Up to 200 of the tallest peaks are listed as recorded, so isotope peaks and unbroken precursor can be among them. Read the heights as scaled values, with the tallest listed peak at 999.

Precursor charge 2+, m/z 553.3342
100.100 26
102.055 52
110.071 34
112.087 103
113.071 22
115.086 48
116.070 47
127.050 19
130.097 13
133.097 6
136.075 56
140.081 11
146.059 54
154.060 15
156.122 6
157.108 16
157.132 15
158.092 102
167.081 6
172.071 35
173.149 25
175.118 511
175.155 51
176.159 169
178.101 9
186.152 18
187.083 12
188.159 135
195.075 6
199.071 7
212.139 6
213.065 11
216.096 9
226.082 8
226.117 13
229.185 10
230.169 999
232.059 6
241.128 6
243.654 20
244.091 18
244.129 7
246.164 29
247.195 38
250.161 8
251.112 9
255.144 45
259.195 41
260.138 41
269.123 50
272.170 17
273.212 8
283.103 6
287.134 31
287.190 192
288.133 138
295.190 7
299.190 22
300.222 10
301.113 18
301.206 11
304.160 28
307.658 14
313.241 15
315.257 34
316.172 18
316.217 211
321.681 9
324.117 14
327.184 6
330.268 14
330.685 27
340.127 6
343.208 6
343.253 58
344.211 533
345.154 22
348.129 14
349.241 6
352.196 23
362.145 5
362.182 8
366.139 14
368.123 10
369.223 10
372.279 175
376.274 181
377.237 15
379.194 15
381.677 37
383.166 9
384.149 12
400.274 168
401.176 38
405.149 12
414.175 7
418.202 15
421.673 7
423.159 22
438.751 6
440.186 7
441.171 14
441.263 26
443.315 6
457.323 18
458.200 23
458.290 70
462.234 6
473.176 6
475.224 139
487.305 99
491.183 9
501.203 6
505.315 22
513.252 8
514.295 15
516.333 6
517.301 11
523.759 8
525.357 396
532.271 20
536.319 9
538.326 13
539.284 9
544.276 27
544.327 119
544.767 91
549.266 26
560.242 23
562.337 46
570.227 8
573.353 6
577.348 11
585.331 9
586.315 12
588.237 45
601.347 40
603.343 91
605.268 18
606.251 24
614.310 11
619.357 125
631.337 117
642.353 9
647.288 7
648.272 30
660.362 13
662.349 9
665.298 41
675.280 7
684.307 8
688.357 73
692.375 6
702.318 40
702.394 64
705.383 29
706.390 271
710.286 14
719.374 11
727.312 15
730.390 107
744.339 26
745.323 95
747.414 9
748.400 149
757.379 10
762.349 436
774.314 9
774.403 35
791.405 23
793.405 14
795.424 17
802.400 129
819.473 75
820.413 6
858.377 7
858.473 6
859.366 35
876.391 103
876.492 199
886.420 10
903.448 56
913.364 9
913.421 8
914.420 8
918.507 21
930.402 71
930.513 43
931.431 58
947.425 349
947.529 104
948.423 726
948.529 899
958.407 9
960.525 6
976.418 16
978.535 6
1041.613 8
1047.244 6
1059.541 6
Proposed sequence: (+229.16)-GLSGGEK(+229.16), 50% or (+229.16)-GISGGEK(+229.16), 50%
These differ only by I and L, which have the same mass.
Fragment ions, taking the likeliest candidate: E immonium = 102.055, whole tag = 230.169, a1 = 259.195, b1 = 287.190, a2 = 372.279, y1 = 376.274, b2 = 400.274, b3 = 487.305, y2 = 505.315, a4 = 516.333, b4 = 544.327, y3 = 562.337, a5 = 573.353, b5 = 601.347, y4 = 619.357, a6 = 702.394, y5 = 706.390, b6 = 730.390, y6 = 819.473

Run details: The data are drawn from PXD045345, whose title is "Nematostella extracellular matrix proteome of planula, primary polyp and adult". Source species: Nematostella vectensis. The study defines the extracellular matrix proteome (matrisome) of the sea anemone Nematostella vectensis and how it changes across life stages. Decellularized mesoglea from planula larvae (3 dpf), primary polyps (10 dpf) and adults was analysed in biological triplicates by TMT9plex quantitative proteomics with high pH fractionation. Experimental condition: material: decellularized mesoglea (extracellular matrix). The protein sample was treated with trypsin for digestion. The peptides were measured on Q Exactive.